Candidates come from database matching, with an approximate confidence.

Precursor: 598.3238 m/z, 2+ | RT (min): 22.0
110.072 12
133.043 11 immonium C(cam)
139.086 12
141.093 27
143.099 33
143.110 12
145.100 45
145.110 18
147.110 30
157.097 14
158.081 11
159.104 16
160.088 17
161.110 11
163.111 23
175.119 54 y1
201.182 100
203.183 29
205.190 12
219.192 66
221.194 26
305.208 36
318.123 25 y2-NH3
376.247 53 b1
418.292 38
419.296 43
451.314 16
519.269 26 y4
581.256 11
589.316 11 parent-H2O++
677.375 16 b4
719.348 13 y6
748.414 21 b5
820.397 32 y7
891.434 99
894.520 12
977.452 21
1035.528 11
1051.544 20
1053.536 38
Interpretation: (itraq8)-ATAEAIC(cam)R
Certainty: 0.99
Also possible: nothing close
Chemical formula: C42[13C]7H86N15[15N]O16S
Calculated mass: 1194.6334 Da
Mass error: -0.3 ppm
Intensity explained: 23%
Bond coverage: 5 of 7
Measured neutral mass: 1194.633 Da

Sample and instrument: The sample under study is from Penaeus vannamei. Sample conditions: material: hepatopancreas; treatment: white spot syndrome virus infection; time: 12 h post infection. Enzyme used for proteolysis: trypsin. Source instrument: Q Exactive HF.